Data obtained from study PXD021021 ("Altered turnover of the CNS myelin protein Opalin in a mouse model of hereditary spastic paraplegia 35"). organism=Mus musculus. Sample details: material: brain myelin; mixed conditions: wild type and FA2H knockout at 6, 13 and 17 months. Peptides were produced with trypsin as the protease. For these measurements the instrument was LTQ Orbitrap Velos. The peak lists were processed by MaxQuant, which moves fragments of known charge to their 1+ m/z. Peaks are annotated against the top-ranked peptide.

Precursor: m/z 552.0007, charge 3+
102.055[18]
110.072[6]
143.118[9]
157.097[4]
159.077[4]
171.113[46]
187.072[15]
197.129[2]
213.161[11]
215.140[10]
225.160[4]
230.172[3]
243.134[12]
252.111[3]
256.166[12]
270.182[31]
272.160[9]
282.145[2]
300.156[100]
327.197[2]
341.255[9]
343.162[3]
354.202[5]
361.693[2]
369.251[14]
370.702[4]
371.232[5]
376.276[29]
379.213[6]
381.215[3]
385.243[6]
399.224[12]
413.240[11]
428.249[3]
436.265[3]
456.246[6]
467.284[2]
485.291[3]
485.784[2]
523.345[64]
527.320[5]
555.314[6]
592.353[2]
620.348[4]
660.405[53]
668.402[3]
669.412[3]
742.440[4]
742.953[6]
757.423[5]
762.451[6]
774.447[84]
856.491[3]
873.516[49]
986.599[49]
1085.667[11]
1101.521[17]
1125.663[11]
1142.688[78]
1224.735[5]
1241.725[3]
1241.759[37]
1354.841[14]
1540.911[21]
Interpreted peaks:
102.055  imm E
110.072  imm H
143.118  a2+
157.097  int(VG)
159.077  int(GE-CO)
171.113  b2+
187.072  int(GE)
213.161  int(LV)
215.140  int(EL-CO)
230.172  tag ion
243.134  int(EL)
252.111  int(NH)
256.166  int(VGV)
270.182  int(LVG)
272.160  a3+
282.145  b3-H2O+
300.156  b3+
369.251  int(LVGV)
376.276  y1+
379.213  y4-NH3++
385.243  a4+
399.224  int(GELV)
413.240  b4+
485.291  y6-NH3++
523.345  y2+
660.405  y3+
668.402  b7+
669.412  y10-NH3++
742.440  y11++
757.423  y4-NH3+
774.447  y4+
856.491  y5-NH3+
873.516  y5+
986.599  y6+
1085.667  y7+
1125.663  y8-NH3+
1142.688  y8+
1224.735  y9-NH3+
1241.759  y9+
1354.841  y10+
1540.911  y12+
Best hit: IGELVGVLVNHFK[+229.1629]
P(correct): 99%
Alternatives: none
Mods: a TMT 6/10/11-plex tag on K13
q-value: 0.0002
Source protein: Unconventional myosin-Id (Myo1d, Q5SYD0)
Protein positions: 942-954
Protein's organism: Mus musculus
Measured neutral mass: 1652.980 Da
Order taken from the database: none